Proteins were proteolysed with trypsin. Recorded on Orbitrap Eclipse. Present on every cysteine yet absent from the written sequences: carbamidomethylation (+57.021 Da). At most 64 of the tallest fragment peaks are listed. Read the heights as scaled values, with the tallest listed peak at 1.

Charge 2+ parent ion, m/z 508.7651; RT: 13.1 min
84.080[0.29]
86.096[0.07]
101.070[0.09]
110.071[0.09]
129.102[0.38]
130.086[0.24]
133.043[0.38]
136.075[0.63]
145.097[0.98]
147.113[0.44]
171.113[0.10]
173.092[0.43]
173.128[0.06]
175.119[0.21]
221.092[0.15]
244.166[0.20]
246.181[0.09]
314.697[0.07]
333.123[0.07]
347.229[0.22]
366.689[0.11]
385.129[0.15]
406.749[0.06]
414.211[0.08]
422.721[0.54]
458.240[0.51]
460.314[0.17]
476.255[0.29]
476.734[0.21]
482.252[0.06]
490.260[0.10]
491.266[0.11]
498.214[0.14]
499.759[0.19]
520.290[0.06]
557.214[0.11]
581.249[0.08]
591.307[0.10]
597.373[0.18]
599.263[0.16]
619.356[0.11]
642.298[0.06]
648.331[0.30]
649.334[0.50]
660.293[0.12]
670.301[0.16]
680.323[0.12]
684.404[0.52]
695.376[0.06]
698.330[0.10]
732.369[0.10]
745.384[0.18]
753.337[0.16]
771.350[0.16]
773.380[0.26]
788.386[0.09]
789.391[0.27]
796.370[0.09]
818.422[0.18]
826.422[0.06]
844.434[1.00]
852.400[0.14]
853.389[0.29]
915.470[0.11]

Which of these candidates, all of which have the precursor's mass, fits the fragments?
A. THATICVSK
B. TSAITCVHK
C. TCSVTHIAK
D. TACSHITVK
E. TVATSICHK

D, namely TACSHITVK. How many b and y ions match? 3 for A, 3 for B, 3 for C, 15 for D and 3 for E.

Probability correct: 0.99
Fragment ions: {"844.43": "y7", "145.10": "a2", "422.72": "y7^2+", "684.40": "y6", "458.24": "y8^2+", "147.11": "y1", "173.09": "b2", "129.10": "y1-H2O", "133.04": "imm. C(cam)", "84.08": "imm. K-NH3", "130.09": "y1-NH3", "347.23": "y3", "499.76": "precursor-H2O^2+", "597.37": "y5", "460.31": "y4", "670.30": "b6", "771.35": "b7", "753.34": "b7-H2O", "385.13": "CSH internal", "852.40": "b8-H2O", "498.21": "CSHI internal", "915.47": "y8", "557.21": "b5", "110.07": "imm. H", "246.18": "y2", "414.21": "y7-NH3^2+", "86.10": "imm. L/I", "333.12": "b3", "826.42": "y7-H2O"}